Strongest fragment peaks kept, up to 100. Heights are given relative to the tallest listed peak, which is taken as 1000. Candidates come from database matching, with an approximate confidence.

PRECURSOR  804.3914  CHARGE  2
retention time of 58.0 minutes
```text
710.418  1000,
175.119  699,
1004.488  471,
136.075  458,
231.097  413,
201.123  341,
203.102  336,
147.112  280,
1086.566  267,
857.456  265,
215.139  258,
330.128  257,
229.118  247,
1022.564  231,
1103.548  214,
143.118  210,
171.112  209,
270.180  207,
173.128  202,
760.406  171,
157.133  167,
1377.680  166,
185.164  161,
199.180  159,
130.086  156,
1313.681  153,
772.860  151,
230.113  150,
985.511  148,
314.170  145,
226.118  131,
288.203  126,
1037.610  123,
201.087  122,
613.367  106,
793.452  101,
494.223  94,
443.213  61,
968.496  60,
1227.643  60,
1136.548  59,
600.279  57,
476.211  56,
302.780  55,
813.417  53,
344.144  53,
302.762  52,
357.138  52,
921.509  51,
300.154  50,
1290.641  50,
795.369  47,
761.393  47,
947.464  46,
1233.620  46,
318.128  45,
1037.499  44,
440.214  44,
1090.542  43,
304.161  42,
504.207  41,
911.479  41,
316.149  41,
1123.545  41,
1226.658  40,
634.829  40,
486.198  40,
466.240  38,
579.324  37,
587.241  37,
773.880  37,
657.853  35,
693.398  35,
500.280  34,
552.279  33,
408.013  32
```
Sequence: TESGFTQM[Oxidation]PPRDIL (confident, 99%)
Modified residues: oxidation on M8
Calculated mass: 1606.7661 Da
Bond coverage: 8 of 13
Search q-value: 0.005
Residues the ladder does not order: T1-E2, P10-L14
Assigned peaks: a2 203.102 | b2 231.097 | b3 318.128 | b4-H2O 357.138 | int PPRD 466.240 | b5-H2O 504.207 | int PPRDI 579.324 | y5 613.367 | y6-NH3 693.398 | y6 710.418 | y7-CH4SO 793.452 | y7 857.456 | y8-CH4SO 921.509 | y8-NH3 968.496 | y8 985.511 | y9-CH4SO 1022.564 | y9 1086.566 | y11-CH4SO 1226.658 | y10 1233.620 | y11 1290.641 | y12-CH4SO 1313.681 | y12 1377.680

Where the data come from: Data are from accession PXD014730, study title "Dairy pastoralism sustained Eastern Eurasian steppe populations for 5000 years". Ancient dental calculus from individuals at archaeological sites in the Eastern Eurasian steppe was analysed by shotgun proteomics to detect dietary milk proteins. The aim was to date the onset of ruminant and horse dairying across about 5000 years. The sample: organism: Homo sapiens (ancient); material: dental calculus; extract: demineralized, SP3 protein extraction. Digestion was done with trypsin. The peptides were measured on Q Exactive.